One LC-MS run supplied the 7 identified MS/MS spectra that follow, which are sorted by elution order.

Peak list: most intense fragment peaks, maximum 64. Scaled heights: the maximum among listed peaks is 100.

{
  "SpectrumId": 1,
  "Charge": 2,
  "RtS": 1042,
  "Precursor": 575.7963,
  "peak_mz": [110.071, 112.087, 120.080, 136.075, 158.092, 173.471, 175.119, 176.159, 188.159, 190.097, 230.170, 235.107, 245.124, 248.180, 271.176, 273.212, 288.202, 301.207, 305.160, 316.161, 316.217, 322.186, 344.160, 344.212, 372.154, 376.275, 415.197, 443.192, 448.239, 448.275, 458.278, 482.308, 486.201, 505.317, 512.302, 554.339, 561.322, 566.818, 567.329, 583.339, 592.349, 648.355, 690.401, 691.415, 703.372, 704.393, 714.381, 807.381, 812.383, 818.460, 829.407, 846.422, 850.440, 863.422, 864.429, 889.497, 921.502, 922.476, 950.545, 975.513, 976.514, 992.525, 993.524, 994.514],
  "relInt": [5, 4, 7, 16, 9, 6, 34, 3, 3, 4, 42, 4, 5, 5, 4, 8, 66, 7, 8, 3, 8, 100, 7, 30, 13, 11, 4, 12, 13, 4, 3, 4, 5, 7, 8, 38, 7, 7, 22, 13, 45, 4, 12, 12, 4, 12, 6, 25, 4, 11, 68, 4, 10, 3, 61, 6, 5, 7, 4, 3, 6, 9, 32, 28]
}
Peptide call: [TMT6plex]-NPAAMDFR (secure)
Formula: C47[13C]4H80N13[15N]O14S
Monoisotopic mass: 1149.5804 Da
Bond coverage: 6 of 7
From protein: Endoplasmic oxidoreductin-1 (CTHT_0058530, G0SCV7)
Residues: 240-247
Taxon: Chaetomium thermophilum
Observed mass: 1149.578 Da
Order not shown by the fragments: P2-A3
Peaks accounted for:
m/z 112.087: imm R-NH3
m/z 120.080: imm F
m/z 158.092: y1-NH3
m/z 175.119: y1
m/z 230.170: tag ion
m/z 305.160: y2-NH3
m/z 316.217: a1
m/z 322.186: y2
m/z 344.212: b1
m/z 486.201: internal PAAMD
m/z 512.302: b3
m/z 583.339: b4
m/z 714.381: b5
m/z 807.381: y7
m/z 812.383: b6-NH3
m/z 829.407: b6
Likely interfering peptide: [TMT6plex]-AFEIQASR (2+, m/z 575.82): b2 448.275, b4 690.401, y6 703.372, b5 818.460, y7 850.440, b6 889.497

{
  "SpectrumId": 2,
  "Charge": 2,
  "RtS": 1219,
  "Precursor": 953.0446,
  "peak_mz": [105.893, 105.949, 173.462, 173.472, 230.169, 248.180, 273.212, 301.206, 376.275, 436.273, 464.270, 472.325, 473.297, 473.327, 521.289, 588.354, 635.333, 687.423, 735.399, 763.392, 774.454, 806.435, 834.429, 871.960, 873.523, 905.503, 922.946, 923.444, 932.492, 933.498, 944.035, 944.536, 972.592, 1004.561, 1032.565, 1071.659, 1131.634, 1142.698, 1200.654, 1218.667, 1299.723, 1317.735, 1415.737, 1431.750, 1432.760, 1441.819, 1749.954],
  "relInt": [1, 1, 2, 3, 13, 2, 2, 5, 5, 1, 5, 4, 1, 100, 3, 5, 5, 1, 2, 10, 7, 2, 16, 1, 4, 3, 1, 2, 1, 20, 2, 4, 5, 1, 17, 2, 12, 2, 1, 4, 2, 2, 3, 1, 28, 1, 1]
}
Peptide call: [TMT6plex]-AYGNQAVVVSVDPK[TMT6plex] (secure)
Formula: C80[13C]8H143N19[15N]2O25
Monoisotopic mass: 1904.0773 Da
Bond coverage: 13 of 13
From protein: Imidazole glycerol phosphate synthase hisHF (CTHT_0040360, G0S9Y8)
Residues: 391-404
Taxon: Chaetomium thermophilum
Observed mass: 1904.075 Da
Order not shown by the fragments: none
Peaks accounted for:
m/z 230.169: tag ion
m/z 273.212: a1
m/z 301.206: b1
m/z 376.275: y1
m/z 436.273: a2
m/z 464.270: b2
m/z 473.327: y2
m/z 521.289: b3
m/z 588.354: y3
m/z 635.333: b4
m/z 687.423: y4
m/z 735.399: a5
m/z 763.392: b5
m/z 774.454: y5
m/z 806.435: a6
m/z 834.429: b6
m/z 873.523: y6
m/z 905.503: a7
m/z 933.498: b7
m/z 944.035: p-H2O²⁺
m/z 944.536: p-NH3²⁺
m/z 972.592: y7
m/z 1032.565: b8
m/z 1071.659: y8
m/z 1131.634: b9
m/z 1142.698: y9
m/z 1200.654: b10-H2O
m/z 1218.667: b10
m/z 1299.723: b11-H2O
m/z 1317.735: b11
m/z 1415.737: b12-NH3
m/z 1432.760: b12
m/z 1441.819: y12

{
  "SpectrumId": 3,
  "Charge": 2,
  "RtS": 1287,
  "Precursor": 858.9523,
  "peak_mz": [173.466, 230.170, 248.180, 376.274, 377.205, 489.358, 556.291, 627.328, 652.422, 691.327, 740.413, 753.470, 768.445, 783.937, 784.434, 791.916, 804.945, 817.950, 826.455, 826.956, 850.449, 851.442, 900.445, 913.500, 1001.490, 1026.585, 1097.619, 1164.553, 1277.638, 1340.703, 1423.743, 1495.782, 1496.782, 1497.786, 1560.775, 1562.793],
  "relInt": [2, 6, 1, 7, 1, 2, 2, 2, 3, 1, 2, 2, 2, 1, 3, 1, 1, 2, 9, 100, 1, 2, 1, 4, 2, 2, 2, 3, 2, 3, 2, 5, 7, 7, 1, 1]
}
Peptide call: [TMT6plex]-M[Oxidation]GGEALC[Carbamidomethyl]TYIK[TMT6plex] (probable)
Formula: C69[13C]8H127N15[15N]2O22S2
Monoisotopic mass: 1715.8992 Da
Bond coverage: 8 of 10
From protein: Alkaline protease-like protein (CTHT_0040330, G0S9Y5)
Residues: 361-371
Taxon: Chaetomium thermophilum
Observed mass: 1715.890 Da
Order not shown by the fragments: G2-E4
Peaks accounted for:
m/z 230.170: tag ion
m/z 376.274: y1
m/z 377.205: b1
m/z 489.358: y2
m/z 556.291: b4-CH4SO
m/z 627.328: b5-CH4SO
m/z 652.422: y3
m/z 691.327: b5
m/z 740.413: b6-CH4SO
m/z 753.470: y4
m/z 826.956: p-CH4SO²⁺
m/z 850.449: p-NH3²⁺
m/z 900.445: b7-CH4SO
m/z 913.500: y5
m/z 1001.490: b8-CH4SO
m/z 1026.585: y6
m/z 1097.619: y7
m/z 1164.553: b9-CH4SO
m/z 1277.638: b10-CH4SO
m/z 1340.703: y10

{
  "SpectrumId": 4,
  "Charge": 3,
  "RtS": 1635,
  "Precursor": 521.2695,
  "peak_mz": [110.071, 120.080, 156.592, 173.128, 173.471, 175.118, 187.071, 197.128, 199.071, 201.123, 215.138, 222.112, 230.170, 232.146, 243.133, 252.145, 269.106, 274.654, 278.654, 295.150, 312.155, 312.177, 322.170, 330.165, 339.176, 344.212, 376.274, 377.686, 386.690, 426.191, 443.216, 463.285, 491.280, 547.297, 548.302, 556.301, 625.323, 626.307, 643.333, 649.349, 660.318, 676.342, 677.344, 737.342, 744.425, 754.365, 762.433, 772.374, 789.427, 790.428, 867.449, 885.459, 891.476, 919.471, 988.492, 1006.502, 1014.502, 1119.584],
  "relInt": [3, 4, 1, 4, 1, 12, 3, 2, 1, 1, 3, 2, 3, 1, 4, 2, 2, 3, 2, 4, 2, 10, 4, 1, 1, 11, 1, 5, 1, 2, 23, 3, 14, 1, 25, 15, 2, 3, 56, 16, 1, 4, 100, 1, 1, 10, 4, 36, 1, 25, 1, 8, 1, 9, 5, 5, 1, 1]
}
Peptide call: [TMT6plex]-NFGELESLMHR (secure)
Formula: C65[13C]4H109N18[15N]O20S
Monoisotopic mass: 1560.7922 Da
Bond coverage: 10 of 10
From protein: 1,3-beta-glucanosyltransferase (CTHT_0035460, G0S6S8)
Residues: 273-283
Taxon: Chaetomium thermophilum
Observed mass: 1560.787 Da
Order not shown by the fragments: none
Peaks accounted for:
m/z 110.071: imm H
m/z 120.080: imm F
m/z 156.592: y2²⁺
m/z 173.128: internal SL-CO
m/z 175.118: y1
m/z 187.071: internal GE
m/z 201.123: internal SL
m/z 215.138: internal EL-CO
m/z 222.112: y3²⁺
m/z 230.170: tag ion
m/z 243.133: internal EL
m/z 269.106: internal MH
m/z 278.654: y4²⁺
m/z 295.150: y2-NH3
m/z 312.155: internal LES-H2O
m/z 312.177: y2
m/z 322.170: y5²⁺
m/z 330.165: internal LES
m/z 344.212: b1
m/z 377.686: y6-H2O²⁺
m/z 386.690: y6²⁺
m/z 426.191: y3-NH3
m/z 443.216: y3
m/z 463.285: a2
m/z 491.280: b2
m/z 548.302: b3
m/z 556.301: y4
m/z 625.323: y5-H2O
m/z 626.307: y5-NH3
m/z 643.333: y5
m/z 649.349: a4
m/z 660.318: b4-NH3
m/z 677.344: b4
m/z 754.365: y6-H2O
m/z 762.433: a5
m/z 772.374: y6
m/z 790.428: b5
m/z 867.449: y7-H2O
m/z 885.459: y7
m/z 891.476: a6
m/z 919.471: b6
m/z 988.492: b7-H2O
m/z 1006.502: b7
m/z 1014.502: y8
m/z 1119.584: b8

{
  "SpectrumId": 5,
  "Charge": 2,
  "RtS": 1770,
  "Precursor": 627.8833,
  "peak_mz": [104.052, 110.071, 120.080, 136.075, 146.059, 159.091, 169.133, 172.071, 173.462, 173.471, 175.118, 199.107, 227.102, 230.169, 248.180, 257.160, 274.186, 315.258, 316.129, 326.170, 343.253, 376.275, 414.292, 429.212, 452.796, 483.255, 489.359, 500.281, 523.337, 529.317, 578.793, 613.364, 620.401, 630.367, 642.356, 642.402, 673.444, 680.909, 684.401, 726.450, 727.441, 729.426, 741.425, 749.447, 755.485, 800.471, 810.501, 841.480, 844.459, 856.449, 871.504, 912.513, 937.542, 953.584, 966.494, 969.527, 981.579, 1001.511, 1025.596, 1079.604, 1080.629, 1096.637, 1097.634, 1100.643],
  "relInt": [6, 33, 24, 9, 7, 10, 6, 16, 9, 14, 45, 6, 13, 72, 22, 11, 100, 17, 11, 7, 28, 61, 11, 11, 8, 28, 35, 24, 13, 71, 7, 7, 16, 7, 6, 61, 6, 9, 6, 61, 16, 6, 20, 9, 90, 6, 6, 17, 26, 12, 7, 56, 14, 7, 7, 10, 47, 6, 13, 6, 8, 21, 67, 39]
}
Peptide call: [TMT6plex]-IADLIPEVR (secure)
Formula: C54[13C]4H100N13[15N]O16
Monoisotopic mass: 1253.7546 Da
Bond coverage: 7 of 8
From protein: Xylanolytic transcriptional activator regulatory domain-containing protein (CTHT_0031030, G0S480)
Residues: 121-129
Taxon: Chaetomium thermophilum
Observed mass: 1253.752 Da
Order not shown by the fragments: P6-E7
Peaks accounted for:
m/z 175.118: y1
m/z 199.107: internal PE-CO
m/z 227.102: internal PE
m/z 230.169: tag ion
m/z 257.160: y2-NH3
m/z 274.186: y2
m/z 315.258: a1
m/z 326.170: internal PEV
m/z 343.253: b1
m/z 414.292: b2
m/z 483.255: y4-NH3
m/z 500.281: y4
m/z 529.317: b3
m/z 613.364: y5
m/z 642.402: b4
m/z 726.450: y6
m/z 755.485: b5
m/z 841.480: y7
m/z 912.513: y8
m/z 953.584: a7
m/z 981.579: b7

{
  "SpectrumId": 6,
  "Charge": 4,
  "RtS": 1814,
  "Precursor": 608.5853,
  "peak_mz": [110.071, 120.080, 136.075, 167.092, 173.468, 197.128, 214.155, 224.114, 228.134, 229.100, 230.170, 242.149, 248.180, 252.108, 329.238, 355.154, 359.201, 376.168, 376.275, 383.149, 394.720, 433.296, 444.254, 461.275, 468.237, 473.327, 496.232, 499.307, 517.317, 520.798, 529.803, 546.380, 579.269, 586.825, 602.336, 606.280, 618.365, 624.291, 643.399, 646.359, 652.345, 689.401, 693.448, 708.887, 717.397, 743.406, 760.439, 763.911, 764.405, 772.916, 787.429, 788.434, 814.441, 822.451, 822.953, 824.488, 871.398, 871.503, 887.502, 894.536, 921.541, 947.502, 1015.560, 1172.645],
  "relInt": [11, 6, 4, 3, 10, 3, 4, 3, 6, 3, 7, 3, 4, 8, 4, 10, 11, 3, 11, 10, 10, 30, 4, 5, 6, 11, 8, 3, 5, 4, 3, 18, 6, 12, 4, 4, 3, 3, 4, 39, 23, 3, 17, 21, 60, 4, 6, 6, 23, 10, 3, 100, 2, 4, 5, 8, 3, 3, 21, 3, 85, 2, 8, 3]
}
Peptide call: [TMT6plex]-VSTEAAVQLMGGHPMFLGK[TMT6plex] (secure)
Formula: C103[13C]8H181N25[15N]2O29S2
Monoisotopic mass: 2430.3169 Da
Bond coverage: 16 of 18
From protein: Ornithine carbamoyltransferase, mitochondrial (CTHT_0008700, G0S045)
Residues: 93-111
Taxon: Chaetomium thermophilum
Observed mass: 2430.312 Da
Order not shown by the fragments: S2-T3
Peaks accounted for:
m/z 110.071: imm H
m/z 120.080: imm F
m/z 214.155: internal QL-CO
m/z 228.134: internal VQ
m/z 229.100: internal PM
m/z 230.170: tag ion
m/z 242.149: internal QL
m/z 252.108: internal GGH
m/z 329.238: b1
m/z 376.168: internal PMF
m/z 376.275: y1
m/z 383.149: internal MGGH
m/z 433.296: y2
m/z 461.275: y6²⁺
m/z 499.307: b3-H2O
m/z 517.317: b3
m/z 529.803: y7²⁺
m/z 546.380: y3
m/z 586.825: y9²⁺
m/z 618.365: a4
m/z 646.359: b4
m/z 652.345: y10²⁺
m/z 689.401: a5
m/z 693.448: y4
m/z 708.887: y11²⁺
m/z 717.397: b5
m/z 760.439: a6
m/z 764.405: y12-NH3²⁺
m/z 772.916: y12²⁺
m/z 788.434: b6
m/z 822.451: y13²⁺
m/z 822.953: y13²⁺+i
m/z 824.488: y5
m/z 887.502: b7
m/z 921.541: y6
m/z 1015.560: b8
m/z 1172.645: y9

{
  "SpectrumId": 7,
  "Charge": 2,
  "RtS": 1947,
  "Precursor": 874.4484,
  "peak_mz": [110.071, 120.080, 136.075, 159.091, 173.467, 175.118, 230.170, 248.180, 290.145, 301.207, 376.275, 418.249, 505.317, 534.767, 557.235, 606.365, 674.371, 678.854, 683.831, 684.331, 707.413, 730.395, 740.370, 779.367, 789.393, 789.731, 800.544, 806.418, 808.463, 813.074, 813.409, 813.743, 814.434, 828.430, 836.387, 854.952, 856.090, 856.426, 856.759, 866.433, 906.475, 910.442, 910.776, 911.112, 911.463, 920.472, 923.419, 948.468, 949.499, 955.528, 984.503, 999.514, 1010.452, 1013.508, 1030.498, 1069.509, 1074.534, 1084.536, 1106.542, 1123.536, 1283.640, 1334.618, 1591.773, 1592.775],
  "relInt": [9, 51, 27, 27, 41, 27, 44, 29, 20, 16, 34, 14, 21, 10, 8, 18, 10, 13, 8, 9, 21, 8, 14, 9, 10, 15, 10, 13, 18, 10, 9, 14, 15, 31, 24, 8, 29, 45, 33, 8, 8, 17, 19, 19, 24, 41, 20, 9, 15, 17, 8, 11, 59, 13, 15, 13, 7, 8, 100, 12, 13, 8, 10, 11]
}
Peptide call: [TMT6plex]-AIMEFQYFSINR (probable)
Formula: C78[13C]4H123N18[15N]O21S
Monoisotopic mass: 1746.8966 Da
Bond coverage: 5 of 11
From protein: Phospholipase (CTHT_0038480, G0S8L2)
Residues: 525-536
Taxon: Chaetomium thermophilum
Observed mass: 1746.882 Da
Order not shown by the fragments: M3-E4, F5-Q6, Y7-N11
Peaks accounted for:
m/z 120.080: imm F
m/z 136.075: imm Y
m/z 175.118: y1
m/z 230.170: tag ion
m/z 301.207: b1
m/z 674.371: b4
m/z 910.442: y7-NH3
m/z 949.499: b6
m/z 1074.534: y8
m/z 1334.618: y10

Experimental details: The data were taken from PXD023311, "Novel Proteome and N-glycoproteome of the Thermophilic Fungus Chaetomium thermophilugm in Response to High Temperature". The specimen is from Thermochaetoides thermophila. Experimental condition: strain: CGMCC 3.17990; material: mycelium; medium: CCM medium; time: 3 days growth; temperature: 30, 50 and 55 °C mixed in one TMT set; fraction: 6. Enzymatic digestion was performed using trypsin. Tandem mass spectra were obtained on Q Exactive Plus by means of HCD fragmentation.